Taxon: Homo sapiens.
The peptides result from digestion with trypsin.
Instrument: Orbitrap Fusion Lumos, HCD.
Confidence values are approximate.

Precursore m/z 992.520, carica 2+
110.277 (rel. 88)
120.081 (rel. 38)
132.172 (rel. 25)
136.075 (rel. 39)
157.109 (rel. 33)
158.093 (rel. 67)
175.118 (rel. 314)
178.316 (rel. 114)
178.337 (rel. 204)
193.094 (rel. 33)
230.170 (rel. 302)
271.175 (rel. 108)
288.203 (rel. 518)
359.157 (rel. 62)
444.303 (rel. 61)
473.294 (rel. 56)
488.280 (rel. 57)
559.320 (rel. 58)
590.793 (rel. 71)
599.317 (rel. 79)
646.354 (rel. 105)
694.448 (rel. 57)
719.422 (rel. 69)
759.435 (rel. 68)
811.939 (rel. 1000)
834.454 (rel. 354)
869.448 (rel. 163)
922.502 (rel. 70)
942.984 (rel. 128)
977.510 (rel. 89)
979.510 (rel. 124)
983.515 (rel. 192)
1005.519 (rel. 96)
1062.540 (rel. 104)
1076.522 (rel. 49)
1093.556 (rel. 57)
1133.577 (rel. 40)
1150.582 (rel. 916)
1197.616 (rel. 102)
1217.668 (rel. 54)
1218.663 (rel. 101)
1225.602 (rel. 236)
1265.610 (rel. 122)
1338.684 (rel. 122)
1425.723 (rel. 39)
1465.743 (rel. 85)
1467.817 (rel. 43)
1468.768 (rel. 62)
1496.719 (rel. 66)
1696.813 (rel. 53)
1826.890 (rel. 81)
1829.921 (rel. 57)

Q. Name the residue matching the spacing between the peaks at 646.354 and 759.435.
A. For a gap of 113.081, the match is leucine or isoleucine (L/I), with residue mass 113.084.

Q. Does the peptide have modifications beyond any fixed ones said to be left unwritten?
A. Yes. To report: a TMT 6/10/11-plex tag on K4.

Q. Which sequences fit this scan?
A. VFDK[TMT6plex]DGNGYISAAELR
Certainty: confident, 99%
Alternatives: n/a

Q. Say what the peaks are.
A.
y1 175.12
y2 288.20
y4 488.28
y5 559.32
y6 646.35
y7 759.44
y8 922.50
y9 979.51
y10 1093.56
y11 1150.58
y12 1265.61
y13^2 811.94
y14^2 869.45
y15^2 942.98
b4 719.42
b5 834.45
b7 1005.52
b8 1062.54
b9 1225.60
b10 1338.68
b11 1425.72
b14 1696.81
y1-18 157.11
y1-17 158.09
y2-17 271.18
y10-17 1076.52
prec-18^2 983.52
int. SAAE 359.16
int. DK[TMT6plex] 473.29
immonium F 120.08
immonium Y 136.08
tag ion 230.17

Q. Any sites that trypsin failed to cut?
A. No cut occurred after K4, so the count is 1.

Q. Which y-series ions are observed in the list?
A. y1, y2, y4, y5, y6, y7, y8, y9, y10, y11, y12, y13, y14 and y15.